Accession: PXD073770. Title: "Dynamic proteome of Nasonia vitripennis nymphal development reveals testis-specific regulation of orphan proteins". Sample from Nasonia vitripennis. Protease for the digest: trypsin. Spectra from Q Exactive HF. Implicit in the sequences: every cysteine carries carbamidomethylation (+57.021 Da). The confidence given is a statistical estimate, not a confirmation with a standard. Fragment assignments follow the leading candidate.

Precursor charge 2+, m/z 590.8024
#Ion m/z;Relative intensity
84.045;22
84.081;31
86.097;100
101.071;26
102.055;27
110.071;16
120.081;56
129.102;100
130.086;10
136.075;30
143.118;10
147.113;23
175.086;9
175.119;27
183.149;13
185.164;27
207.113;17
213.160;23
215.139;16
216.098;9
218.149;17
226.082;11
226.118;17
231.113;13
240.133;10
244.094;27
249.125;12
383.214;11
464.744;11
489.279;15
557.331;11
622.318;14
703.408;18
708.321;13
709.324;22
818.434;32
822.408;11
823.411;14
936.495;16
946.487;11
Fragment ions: {"175.119": "y1", "489.279": "y4", "703.408": "y6", "818.434": "y7", "946.487": "y8", "464.744": "y8-H2O++", "207.113": "a2", "84.045": "Imm-Q-NH3", "86.097": "Imm-L/I", "101.071": "Imm-Q", "120.081": "Imm-F"}
Assignment: FSQDITSQVR [0.99]
Modifications: none; Calculated monoisotopic mass: 1179.5884 Da; Explained intensity: 37%; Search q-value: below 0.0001; Protein match: Alpha/beta hydrolase fold-3 domain-containing protein (A0A7M7GFA3); Species: Nasonia vitripennis; Stretches of unproven order: F1-S2, I5-T6, S7-V9